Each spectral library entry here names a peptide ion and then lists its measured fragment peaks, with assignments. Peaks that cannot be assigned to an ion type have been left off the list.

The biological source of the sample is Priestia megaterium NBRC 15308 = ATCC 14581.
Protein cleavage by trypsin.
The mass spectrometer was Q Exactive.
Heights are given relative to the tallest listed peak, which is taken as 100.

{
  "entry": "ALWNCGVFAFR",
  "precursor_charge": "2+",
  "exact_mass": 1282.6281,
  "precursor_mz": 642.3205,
  "peakList": [[120.081,11,"imm(F)"],[157.133,32,"a2"],[158.092,3,"y1-17"],[159.092,100,"imm(W)"],[175.119,15,"y1"],[185.128,7,"b2"],[218.059,3,"int NC"],[219.113,2,"int FA"],[301.129,4,"int WN"],[305.161,4,"y2-17"],[322.188,5,"y2"],[393.224,5,"y3"],[540.291,19,"y4"],[639.362,5,"y5"],[696.381,15,"y6"],[799.390,17,"y7"],[896.406,3,"y8-17"],[913.430,11,"y8"]]
}
Reliability: 99%

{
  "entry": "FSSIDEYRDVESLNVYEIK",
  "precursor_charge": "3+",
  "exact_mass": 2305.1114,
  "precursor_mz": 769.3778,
  "peakList": [[173.128,55,"int SI-28"],[201.123,25,"int SI"],[207.113,100,"a2"],[215.139,34,"int EI-28"],[217.098,57,"b2-18"],[228.134,17,"int LN"],[229.117,11,"int ID"],[235.107,24,"b2"],[243.134,21,"int EI"],[260.196,63,"y2"],[293.113,41,"int EY"],[304.129,42,"b3-18"],[371.230,47,"y3-18"],[389.239,16,"y3"],[552.303,31,"y4"],[651.372,13,"y5"],[765.409,18,"y6"],[814.418,26,"y13(2+)"],[965.527,12,"y8"],[1194.537,13,"b10-18"],[2072.028,15,"y17"]]
}
Reliability: 99%